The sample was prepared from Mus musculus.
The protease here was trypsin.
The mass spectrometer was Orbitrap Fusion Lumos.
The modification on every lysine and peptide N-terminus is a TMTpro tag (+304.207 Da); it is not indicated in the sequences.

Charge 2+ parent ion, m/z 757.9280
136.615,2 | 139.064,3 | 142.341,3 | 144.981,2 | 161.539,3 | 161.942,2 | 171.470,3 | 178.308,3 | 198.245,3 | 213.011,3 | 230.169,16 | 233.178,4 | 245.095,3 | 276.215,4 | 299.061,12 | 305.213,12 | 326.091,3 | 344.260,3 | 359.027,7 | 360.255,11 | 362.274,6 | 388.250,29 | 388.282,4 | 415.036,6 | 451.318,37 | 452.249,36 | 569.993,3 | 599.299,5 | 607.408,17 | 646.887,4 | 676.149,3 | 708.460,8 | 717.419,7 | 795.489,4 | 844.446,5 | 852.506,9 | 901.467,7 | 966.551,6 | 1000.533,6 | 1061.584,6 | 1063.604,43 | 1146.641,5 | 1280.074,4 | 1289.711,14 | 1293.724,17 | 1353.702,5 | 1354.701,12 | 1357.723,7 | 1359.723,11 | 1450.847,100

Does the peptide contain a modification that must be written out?
Yes. The peptide carries the following: oxidation on M1.

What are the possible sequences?
M[+15.9949]PNGSTGVK
How sure: 0.99

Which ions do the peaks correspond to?
305.213: tag ion
451.318: y1
452.249: b1
607.408: y3
708.460: y4
795.489: y5
844.446: b6-CH4SO
852.506: y6
901.467: b7-CH4SO
966.551: y7
1000.533: b8-CH4SO
1063.604: y8